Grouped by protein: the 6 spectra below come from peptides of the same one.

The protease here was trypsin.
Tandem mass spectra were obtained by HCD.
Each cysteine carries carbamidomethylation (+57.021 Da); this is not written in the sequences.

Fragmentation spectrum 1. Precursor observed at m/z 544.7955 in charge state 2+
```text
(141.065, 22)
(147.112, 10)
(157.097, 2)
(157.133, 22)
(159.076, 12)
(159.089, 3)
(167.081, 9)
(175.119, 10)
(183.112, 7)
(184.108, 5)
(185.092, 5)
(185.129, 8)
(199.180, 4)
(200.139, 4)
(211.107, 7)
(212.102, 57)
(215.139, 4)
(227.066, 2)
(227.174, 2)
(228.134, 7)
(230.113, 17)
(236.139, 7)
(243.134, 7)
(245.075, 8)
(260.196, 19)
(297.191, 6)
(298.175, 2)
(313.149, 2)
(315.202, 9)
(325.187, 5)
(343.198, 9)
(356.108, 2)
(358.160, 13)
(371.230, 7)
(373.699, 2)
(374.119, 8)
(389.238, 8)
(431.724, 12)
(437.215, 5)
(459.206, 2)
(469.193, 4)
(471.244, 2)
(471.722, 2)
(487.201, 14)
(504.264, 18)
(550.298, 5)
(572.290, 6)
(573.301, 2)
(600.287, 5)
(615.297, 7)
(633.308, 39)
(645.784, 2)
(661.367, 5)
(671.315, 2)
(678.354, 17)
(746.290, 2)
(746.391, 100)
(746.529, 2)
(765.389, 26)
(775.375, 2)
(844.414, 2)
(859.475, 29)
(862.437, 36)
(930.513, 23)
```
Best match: GTAILEDELK (very high)
Interpreted peaks: 141.065 -> b2-18; 147.112 -> y1; 157.133 -> internal-AI-28; 159.076 -> b2; 185.129 -> internal-AI; 199.180 -> internal-IL-28; 212.102 -> b3-18; 215.139 -> internal-LE-28; 227.066 -> internal-ED-18; 227.174 -> internal-IL; 230.113 -> b3; 243.134 -> internal-LE; 245.075 -> internal-ED; 260.196 -> y2; 315.202 -> a4; 325.187 -> b4-18; 343.198 -> b4; 356.108 -> internal-EDE-18; 358.160 -> internal-LED; 371.230 -> y3-18; 373.699 -> y6^2; 374.119 -> internal-EDE; 389.238 -> y3; 471.244 -> internal-ILED; 487.201 -> internal-LEDE; 504.264 -> y4; 615.297 -> y5-18; 633.308 -> y5; 746.391 -> y6; 859.475 -> y7; 930.513 -> y8

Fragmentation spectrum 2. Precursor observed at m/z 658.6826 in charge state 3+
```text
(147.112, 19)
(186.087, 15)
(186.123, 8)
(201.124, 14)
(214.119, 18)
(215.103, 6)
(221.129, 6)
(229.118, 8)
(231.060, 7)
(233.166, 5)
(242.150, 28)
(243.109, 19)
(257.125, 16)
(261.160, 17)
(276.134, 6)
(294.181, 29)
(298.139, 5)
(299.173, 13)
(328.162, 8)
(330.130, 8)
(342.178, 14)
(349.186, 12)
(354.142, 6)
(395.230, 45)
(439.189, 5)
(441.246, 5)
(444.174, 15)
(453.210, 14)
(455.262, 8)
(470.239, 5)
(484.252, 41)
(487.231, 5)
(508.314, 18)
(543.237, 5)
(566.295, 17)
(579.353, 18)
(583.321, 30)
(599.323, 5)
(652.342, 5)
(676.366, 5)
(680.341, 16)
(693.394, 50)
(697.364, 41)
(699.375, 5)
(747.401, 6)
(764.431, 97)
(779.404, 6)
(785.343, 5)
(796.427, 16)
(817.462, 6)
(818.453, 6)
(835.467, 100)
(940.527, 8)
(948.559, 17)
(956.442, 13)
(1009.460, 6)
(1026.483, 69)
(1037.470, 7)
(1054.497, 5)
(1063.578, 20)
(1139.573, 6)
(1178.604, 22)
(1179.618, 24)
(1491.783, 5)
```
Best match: LQGGQVNVDDLAANALTFK (very high)
Interpreted peaks: 147.112 -> y1; 186.087 -> internal-QG; 186.123 -> internal-VN-28; 201.124 -> internal-DL-28; 214.119 -> internal-VN; 215.103 -> internal-VD; 229.118 -> internal-DL; 231.060 -> internal-DD; 242.150 -> b2; 243.109 -> internal-QGG; 257.125 -> internal-AAN; 294.181 -> y2; 299.173 -> b3; 328.162 -> internal-AANA; 330.130 -> internal-VDD; 342.178 -> internal-QVN; 395.230 -> y3; 441.246 -> internal-QVNV; 444.174 -> internal-NVDD; 484.252 -> b5; 508.314 -> y4; 566.295 -> b6-17; 579.353 -> y5; 583.321 -> b6; 676.366 -> y6-17; 680.341 -> b7-17; 693.394 -> y6; 697.364 -> b7; 747.401 -> y7-17; 764.431 -> y7; 779.404 -> b8-17; 796.427 -> b8; 817.462 -> y8-18; 818.453 -> y8-17; 835.467 -> y8; 948.559 -> y9; 1009.460 -> b10-17; 1026.483 -> b10; 1063.578 -> y10; 1139.573 -> b11; 1178.604 -> y11

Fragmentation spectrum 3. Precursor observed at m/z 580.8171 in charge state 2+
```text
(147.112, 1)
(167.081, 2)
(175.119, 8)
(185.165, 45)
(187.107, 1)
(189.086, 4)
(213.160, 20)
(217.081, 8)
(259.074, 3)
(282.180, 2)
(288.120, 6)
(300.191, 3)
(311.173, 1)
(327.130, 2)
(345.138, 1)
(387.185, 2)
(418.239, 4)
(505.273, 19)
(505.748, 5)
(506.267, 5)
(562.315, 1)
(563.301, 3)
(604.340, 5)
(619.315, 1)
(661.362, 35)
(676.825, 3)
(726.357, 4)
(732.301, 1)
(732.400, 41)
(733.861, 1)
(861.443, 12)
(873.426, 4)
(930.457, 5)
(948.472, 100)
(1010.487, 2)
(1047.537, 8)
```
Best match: IVSEAGVSSGVR (very high)
Interpreted peaks: 175.119 -> y1; 185.165 -> a2; 187.107 -> internal-VS; 189.086 -> internal-SE-28; 213.160 -> b2; 217.081 -> internal-SE; 282.180 -> b3-18; 288.120 -> internal-SEA; 300.191 -> b3; 345.138 -> internal-SEAG; 387.185 -> internal-VSEA; 418.239 -> y4; 505.273 -> y5; 604.340 -> y6; 661.362 -> y7; 732.400 -> y8; 861.443 -> y9; 930.457 -> y10-18; 948.472 -> y10; 1047.537 -> y11

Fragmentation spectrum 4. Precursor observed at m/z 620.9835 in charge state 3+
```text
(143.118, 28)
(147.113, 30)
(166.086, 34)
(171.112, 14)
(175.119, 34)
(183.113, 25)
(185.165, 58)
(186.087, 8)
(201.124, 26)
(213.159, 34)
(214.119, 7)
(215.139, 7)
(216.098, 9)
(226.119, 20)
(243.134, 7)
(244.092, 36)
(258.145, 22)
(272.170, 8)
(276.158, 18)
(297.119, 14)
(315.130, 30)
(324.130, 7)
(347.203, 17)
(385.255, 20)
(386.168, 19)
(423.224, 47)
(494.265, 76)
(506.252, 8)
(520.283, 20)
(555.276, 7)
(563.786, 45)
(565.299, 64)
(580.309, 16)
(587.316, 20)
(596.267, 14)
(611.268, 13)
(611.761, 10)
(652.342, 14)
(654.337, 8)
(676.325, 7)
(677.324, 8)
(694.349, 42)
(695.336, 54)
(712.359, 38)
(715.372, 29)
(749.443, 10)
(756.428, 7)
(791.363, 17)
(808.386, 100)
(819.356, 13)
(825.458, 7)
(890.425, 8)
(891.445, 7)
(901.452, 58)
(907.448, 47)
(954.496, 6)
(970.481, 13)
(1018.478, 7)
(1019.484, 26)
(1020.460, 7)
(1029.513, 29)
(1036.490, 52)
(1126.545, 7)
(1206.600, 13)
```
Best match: VIANEQGIEVNEAAFEK (very high)
Interpreted peaks: 143.118 -> internal-GI-28; 147.113 -> y1; 171.112 -> internal-GI; 185.165 -> a2; 186.087 -> internal-AN; 213.159 -> b2; 214.119 -> internal-VN; 215.139 -> internal-IE-28; 216.098 -> internal-NE-28; 243.134 -> internal-IE; 244.092 -> internal-NE; 258.145 -> y2-18; 276.158 -> y2; 297.119 -> internal-ANE-18; 315.130 -> internal-ANE; 386.168 -> internal-NEAA; 423.224 -> y3; 494.265 -> y4; 565.299 -> y5; 676.325 -> y6-18; 677.324 -> y6-17; 694.349 -> y6; 695.336 -> b7-17; 712.359 -> b7; 791.363 -> y7-17; 808.386 -> y7; 825.458 -> b8; 890.425 -> y8-17; 907.448 -> y8; 954.496 -> b9; 1018.478 -> y9-18; 1019.484 -> y9-17; 1036.490 -> y9; 1206.600 -> y11

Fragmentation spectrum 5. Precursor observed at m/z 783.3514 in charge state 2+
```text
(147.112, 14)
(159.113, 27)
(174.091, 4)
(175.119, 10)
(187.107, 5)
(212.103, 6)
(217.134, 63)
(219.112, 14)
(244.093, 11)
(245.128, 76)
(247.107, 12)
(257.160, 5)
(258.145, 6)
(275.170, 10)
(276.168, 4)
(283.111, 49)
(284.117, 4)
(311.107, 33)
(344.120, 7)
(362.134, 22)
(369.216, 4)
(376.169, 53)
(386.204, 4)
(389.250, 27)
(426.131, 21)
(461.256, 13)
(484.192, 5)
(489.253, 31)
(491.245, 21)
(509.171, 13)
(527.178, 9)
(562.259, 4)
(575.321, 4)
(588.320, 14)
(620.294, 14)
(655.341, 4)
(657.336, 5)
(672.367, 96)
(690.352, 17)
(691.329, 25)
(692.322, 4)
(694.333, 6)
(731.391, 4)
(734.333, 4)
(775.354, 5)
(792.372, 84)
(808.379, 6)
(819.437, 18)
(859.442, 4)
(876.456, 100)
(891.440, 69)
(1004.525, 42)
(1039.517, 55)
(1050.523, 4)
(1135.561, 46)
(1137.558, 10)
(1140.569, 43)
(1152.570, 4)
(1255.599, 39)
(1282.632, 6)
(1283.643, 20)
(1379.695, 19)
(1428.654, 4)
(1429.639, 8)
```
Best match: M[+15.9949]YDTYGFPADLTR (very high)
Interpreted peaks: 175.119 -> y1; 247.107 -> b2-64; 276.168 -> y2; 283.111 -> a2; 311.107 -> b2; 362.134 -> b3-64; 389.250 -> y3; 426.131 -> b3; 509.171 -> b4-18; 527.178 -> b4; 575.321 -> y5; 655.341 -> y6-17; 672.367 -> y6; 819.437 -> y7; 859.442 -> y8-17; 876.456 -> y8; 1039.517 -> y9; 1140.569 -> y10; 1255.599 -> y11

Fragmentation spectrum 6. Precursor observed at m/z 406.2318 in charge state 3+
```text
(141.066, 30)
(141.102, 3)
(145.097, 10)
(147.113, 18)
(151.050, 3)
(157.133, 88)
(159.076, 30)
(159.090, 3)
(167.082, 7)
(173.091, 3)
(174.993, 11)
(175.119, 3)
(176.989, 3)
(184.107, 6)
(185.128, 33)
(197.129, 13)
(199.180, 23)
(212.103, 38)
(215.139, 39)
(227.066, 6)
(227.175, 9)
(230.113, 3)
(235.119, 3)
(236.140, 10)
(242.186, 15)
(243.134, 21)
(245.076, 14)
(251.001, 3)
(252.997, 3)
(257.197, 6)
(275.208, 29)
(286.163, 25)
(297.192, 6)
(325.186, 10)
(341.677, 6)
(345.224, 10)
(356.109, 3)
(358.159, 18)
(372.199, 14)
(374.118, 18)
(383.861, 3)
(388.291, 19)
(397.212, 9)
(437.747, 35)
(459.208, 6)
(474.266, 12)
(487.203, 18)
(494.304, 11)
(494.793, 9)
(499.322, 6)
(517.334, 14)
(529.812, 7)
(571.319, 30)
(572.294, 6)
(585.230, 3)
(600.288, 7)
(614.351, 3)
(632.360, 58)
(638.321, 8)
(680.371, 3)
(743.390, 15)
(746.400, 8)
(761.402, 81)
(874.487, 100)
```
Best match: GTAILEDELKK (very high)
Interpreted peaks: 141.066 -> b2-18; 145.097 -> internal-TA-28; 147.113 -> y1; 157.133 -> internal-AI-28; 159.076 -> b2; 173.091 -> internal-TA; 185.128 -> internal-AI; 199.180 -> internal-IL-28; 212.103 -> b3-18; 215.139 -> internal-LE-28; 227.066 -> internal-ED-18; 227.175 -> internal-IL; 230.113 -> b3; 242.186 -> internal-LK; 243.134 -> internal-LE; 245.076 -> internal-ED; 257.197 -> y2-18; 275.208 -> y2; 325.186 -> b4-18; 356.109 -> internal-EDE-18; 358.159 -> internal-LED; 372.199 -> y6-18^2; 374.118 -> internal-EDE; 388.291 -> y3; 437.747 -> y7^2; 487.203 -> internal-LEDE; 499.322 -> y4-18; 517.334 -> y4; 529.812 -> y9^2; 614.351 -> y5-18; 632.360 -> y5; 743.390 -> y6-18; 761.402 -> y6; 874.487 -> y7

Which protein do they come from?
Alanine--tRNA ligase (alaS, P61698, Bdellovibrio bacteriovorus).

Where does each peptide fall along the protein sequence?
GTAILEDELK (378-387), GTAILEDELKK (378-388), MYDTYGFPADLTR (405-417), VIANEQGIEVNEAAFEK (418-434), IVSEAGVSSGVR (699-710), LQGGQVNVDDLAANALTFK (780-798).

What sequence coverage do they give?
72 of 907 residues covered (8%).